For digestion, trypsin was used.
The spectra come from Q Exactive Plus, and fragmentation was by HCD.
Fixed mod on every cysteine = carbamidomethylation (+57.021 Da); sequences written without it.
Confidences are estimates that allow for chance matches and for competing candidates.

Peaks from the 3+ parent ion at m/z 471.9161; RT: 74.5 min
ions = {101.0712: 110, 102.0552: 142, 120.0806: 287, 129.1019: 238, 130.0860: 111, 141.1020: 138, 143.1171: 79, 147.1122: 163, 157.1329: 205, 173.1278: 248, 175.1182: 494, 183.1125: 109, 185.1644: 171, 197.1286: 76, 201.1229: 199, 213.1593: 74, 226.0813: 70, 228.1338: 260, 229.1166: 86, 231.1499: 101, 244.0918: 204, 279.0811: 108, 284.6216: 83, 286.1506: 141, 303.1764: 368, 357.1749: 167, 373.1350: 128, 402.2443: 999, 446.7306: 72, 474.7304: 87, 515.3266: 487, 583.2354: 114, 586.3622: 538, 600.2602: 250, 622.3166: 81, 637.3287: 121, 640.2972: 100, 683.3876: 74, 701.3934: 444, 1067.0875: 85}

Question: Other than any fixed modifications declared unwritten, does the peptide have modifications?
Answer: Nope.

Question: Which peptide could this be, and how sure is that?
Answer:
1) INEENLDALVQR [very strong]

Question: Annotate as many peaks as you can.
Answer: 175.1182 y1 +R; 303.1764 y2 +Q; 402.2443 y3 +V; 515.3266 y4 +L; 586.3622 y5 +A; 701.3934 y6 +D; 228.1338 b2 +IN; 357.1749 b3 +E; 600.2602 b5 +EN; 286.1506 y2-NH3; 683.3876 y6-H2O; 583.2354 b5-NH3; 185.1644 internal LV-CO; 201.1229 internal LD-CO; 213.1593 internal LV; 226.0813 internal NE-H2O; 229.1166 internal LD; 244.0918 internal NE; 373.1350 internal NEE; 101.0712 Q immonium; 102.0552 E immonium

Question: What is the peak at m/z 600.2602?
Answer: The ion at m/z 600.2602 is b5, corresponding to the first 5 residues (INEEN), charge 1+.